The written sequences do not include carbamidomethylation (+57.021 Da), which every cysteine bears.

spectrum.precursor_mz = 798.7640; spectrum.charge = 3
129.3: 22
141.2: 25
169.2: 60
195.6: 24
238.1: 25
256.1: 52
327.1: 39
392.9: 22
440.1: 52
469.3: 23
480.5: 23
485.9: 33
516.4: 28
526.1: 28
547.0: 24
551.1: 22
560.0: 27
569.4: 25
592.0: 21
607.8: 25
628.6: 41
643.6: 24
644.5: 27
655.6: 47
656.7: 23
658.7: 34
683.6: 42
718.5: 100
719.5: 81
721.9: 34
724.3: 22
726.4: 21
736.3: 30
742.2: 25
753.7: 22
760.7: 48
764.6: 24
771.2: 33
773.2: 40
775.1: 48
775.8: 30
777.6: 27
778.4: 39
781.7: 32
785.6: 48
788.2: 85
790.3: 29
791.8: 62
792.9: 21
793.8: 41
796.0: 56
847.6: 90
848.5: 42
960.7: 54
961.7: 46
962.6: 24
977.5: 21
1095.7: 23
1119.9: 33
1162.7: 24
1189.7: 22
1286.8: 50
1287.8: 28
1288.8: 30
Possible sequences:
* QLMTSYALSIPASAIEPFVSIR, probability 0.90
Mods: none | Molecular formula: C109H176N26O32S | Mass error: +1.5 ppm | Intensity explained: 22% | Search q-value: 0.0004
What each peak is: 718.5 (y6), 847.6 (y7 +E), 960.7 (y8 +I), 516.4 (y9^2+ +A), 560.0 (y10^2+ +S), 1189.7 (y11 +A), 1286.8 (y12 +P), 724.3 (b6), 777.6 (b7-18), 977.5 (b9-18), 848.5 (y7 13C), 1287.8 (y12 13C)

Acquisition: Sample origin: Methylorubrum extorquens PA1. Conditions of this sample: strain: PA1; material: bacterial cells; setting: in planta (Arabidopsis thaliana phyllosphere). The sample was digested using trypsin. Instrument = Orbitrap Fusion; fragmentation = HCD. MS2 resolution: low (0.5 m/z tolerance).